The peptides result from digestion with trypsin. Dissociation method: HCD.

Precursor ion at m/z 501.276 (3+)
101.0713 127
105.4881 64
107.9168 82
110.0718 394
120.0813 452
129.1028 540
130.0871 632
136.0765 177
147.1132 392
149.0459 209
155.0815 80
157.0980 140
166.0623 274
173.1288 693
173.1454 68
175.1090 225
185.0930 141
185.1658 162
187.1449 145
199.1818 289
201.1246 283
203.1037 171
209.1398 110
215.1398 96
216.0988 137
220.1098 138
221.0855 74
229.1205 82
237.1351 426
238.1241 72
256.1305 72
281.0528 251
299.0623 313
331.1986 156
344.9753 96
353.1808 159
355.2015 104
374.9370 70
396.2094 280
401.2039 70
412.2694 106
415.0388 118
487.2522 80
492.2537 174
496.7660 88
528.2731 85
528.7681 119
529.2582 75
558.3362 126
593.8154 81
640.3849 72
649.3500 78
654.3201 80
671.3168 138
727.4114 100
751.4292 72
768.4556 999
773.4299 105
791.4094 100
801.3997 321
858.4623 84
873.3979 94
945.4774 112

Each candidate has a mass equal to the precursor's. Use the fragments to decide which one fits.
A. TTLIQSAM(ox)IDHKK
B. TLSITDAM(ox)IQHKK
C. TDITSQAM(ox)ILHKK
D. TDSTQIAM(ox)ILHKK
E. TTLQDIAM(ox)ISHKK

Option: A; peptide: TTLIQSAM(ox)IDHKK.

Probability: 99%
Explained peaks:
  101.0713 immonium Q
  110.0718 immonium H
  129.1028 y1-H2O
  130.0871 y1-NH3
  147.1132 y1
  175.1090 a2
  185.0930 b2-H2O
  203.1037 b2
  412.2694 y3
  528.2731 y9-H2O++
  528.7681 y9-NH3++
  593.8154 y10++
  640.3849 y5
  858.4623 y7
  945.4774 y8